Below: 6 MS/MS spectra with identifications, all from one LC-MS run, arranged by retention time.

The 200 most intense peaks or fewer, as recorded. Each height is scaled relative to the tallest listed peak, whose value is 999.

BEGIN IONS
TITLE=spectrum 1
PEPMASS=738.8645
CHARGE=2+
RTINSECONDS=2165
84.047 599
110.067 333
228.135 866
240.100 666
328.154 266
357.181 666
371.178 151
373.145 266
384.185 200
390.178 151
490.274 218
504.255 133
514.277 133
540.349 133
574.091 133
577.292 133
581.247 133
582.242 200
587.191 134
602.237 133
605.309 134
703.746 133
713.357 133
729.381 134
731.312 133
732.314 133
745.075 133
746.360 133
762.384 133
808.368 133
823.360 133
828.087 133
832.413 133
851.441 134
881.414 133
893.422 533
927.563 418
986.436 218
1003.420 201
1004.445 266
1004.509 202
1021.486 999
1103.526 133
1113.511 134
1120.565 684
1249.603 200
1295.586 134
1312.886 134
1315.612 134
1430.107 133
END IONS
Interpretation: NLEVQFNQSQNR
Match confidence: confident
Lower-ranked matches: -
Elemental formula: C61H97N21O22; Precursor mass error: +1.9 ppm; Matched intensity: 40%; Measured neutral mass: 1475.714 Da
Ions assigned: [(504.26, "y4"), (746.36, "y6"), (893.42, "y7"), (1021.49, "y8"), (1120.57, "y9"), (1249.60, "y10"), (228.14, "b2"), (357.18, "b3"), (1004.45, "y8-17"), (1103.53, "y9-17"), (713.36, "b6-18"), (390.18, "internal QFN")]

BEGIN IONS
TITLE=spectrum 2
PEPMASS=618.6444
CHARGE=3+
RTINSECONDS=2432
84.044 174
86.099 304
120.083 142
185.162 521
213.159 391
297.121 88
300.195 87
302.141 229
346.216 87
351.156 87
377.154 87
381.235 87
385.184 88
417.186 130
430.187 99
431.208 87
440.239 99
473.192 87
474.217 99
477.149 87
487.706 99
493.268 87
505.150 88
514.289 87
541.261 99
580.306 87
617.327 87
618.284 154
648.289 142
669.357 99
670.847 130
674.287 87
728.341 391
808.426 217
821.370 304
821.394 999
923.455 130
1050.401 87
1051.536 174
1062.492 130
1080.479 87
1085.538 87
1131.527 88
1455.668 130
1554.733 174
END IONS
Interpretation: VISVDSSDKDDLSFAQK
Match confidence: confident
Lower-ranked matches: -
Elemental formula: C79H128N20O31; Precursor mass error: +3.2 ppm; Matched intensity: 57%; Measured neutral mass: 1852.911 Da
Ions assigned: [(346.22, "y3"), (493.27, "y4"), (580.31, "y5"), (808.43, "y7"), (923.46, "y8"), (1051.54, "y9"), (1455.67, "y13"), (728.34, "y13^2"), (1554.73, "y14"), (821.39, "y15^2"), (213.16, "b2"), (300.20, "b3"), (514.29, "b5"), (185.16, "a2"), (84.04, "imm(Q-17)"), (86.10, "imm(L/I)"), (120.08, "imm(F)")]

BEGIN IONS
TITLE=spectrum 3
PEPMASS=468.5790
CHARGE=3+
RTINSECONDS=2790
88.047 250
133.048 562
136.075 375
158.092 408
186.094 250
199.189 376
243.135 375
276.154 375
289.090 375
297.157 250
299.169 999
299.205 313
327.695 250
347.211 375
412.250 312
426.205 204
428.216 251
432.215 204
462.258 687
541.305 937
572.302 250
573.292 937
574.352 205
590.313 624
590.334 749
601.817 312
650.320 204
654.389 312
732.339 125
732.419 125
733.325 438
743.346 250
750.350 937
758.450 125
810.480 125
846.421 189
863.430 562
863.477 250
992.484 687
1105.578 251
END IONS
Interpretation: NAIIELC(cam)QSVEK
Match confidence: confident
Lower-ranked matches: -
Elemental formula: C59H102N16O21S; Precursor mass error: +1.8 ppm; Matched intensity: 61%; Measured neutral mass: 1402.715 Da
Ions assigned: [(276.15, "y2"), (462.26, "y4"), (590.31, "y5"), (750.35, "y6"), (863.43, "y7"), (432.22, "y7^2"), (992.48, "y8"), (1105.58, "y9"), (299.17, "b3"), (412.25, "b4"), (541.31, "b5"), (654.39, "b6"), (572.30, "y5-18"), (573.29, "y5-17"), (732.34, "y6-18"), (733.33, "y6-17"), (846.42, "y7-17"), (158.09, "a2"), (243.14, "internal IE")]

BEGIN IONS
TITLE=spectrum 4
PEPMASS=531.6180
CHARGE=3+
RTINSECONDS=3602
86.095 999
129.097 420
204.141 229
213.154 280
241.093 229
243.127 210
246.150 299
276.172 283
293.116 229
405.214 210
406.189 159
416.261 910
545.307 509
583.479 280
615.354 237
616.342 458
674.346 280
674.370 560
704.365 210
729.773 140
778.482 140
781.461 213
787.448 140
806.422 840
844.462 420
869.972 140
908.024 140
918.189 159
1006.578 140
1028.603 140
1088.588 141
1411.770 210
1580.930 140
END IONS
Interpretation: IVYEMLGIEEGLAR
Match confidence: probable
Lower-ranked matches: -
Elemental formula: C71H117N17O22S; Precursor mass error: +2.6 ppm; Matched intensity: 44%; Measured neutral mass: 1591.832 Da
Ions assigned: [(416.26, "y4"), (545.31, "y5"), (674.35, "y6"), (787.45, "y7"), (844.46, "y8"), (1088.59, "y10"), (806.42, "b7"), (293.12, "internal YE"), (86.10, "imm(L/I)")]

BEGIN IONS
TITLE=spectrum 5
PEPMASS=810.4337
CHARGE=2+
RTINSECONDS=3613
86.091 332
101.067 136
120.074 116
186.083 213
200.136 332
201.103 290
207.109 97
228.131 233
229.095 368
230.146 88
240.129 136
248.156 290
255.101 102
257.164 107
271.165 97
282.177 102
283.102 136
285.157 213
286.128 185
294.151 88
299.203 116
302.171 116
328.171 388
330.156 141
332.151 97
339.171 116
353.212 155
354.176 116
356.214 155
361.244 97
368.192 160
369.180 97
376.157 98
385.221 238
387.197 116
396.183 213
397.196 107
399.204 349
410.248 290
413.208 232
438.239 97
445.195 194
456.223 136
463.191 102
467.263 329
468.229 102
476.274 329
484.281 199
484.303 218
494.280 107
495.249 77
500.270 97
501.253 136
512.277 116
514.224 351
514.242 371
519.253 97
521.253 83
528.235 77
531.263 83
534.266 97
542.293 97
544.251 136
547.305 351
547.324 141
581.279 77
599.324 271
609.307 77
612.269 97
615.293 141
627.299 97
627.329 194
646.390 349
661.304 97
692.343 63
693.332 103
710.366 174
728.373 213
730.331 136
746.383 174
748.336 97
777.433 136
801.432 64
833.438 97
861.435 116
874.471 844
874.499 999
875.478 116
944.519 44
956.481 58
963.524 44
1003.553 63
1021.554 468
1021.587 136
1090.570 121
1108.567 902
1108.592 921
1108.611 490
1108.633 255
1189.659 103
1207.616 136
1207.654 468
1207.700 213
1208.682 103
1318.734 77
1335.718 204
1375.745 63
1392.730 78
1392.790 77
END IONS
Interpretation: GGIGQVSFPMVADITK
Match confidence: confident
Lower-ranked matches: -
Elemental formula: C72H118N18O22S; Precursor mass error: +8.6 ppm; Matched intensity: 39%; Measured neutral mass: 1618.853 Da
Ions assigned: [(248.16, "y2"), (361.24, "y3"), (476.27, "y4"), (547.31, "y5"), (646.39, "y6"), (777.43, "y7"), (874.47, "y8"), (1021.55, "y9"), (1108.57, "y10"), (1207.65, "y11"), (1335.72, "y12"), (1392.73, "y13"), (228.13, "b3"), (285.16, "b4"), (413.21, "b5"), (512.28, "b6"), (599.32, "b7"), (746.38, "b8"), (230.15, "y2-18"), (1090.57, "y10-18"), (396.18, "b5-17"), (494.28, "b6-18"), (495.25, "b6-17"), (728.37, "b8-18"), (956.48, "b10-18"), (200.14, "a3"), (257.16, "a4"), (385.22, "a5"), (801.43, "parent-18^2"), (328.17, "internal PMV"), (399.20, "internal PMVA"), (875.48, "y8 iso1")]

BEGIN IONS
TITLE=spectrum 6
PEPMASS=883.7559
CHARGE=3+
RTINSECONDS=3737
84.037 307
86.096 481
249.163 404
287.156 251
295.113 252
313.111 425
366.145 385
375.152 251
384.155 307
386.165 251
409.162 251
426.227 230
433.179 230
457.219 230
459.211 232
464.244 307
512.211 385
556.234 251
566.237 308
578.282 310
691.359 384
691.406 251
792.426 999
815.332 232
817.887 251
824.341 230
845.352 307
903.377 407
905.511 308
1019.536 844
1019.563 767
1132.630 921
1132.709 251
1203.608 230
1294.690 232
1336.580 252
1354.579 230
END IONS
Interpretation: ENSAQSSFESADTYLNITLNDTTK
Match confidence: probable
Lower-ranked matches: -
Elemental formula: C111H173N29O46; Precursor mass error: +13.9 ppm; Matched intensity: 45%; Measured neutral mass: 2648.246 Da
Ions assigned: [(464.24, "y4"), (578.28, "y5"), (691.36, "y6"), (792.43, "y7"), (905.51, "y8"), (1019.54, "y9"), (1132.63, "y10"), (313.11, "b3-18"), (384.16, "b4-18"), (512.21, "b5-18"), (375.15, "internal SADT"), (86.10, "imm(L/I)")]

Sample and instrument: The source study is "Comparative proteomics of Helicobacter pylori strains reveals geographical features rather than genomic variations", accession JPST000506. The sample: organism: Helicobacter pylori. The digest was prepared with trypsin.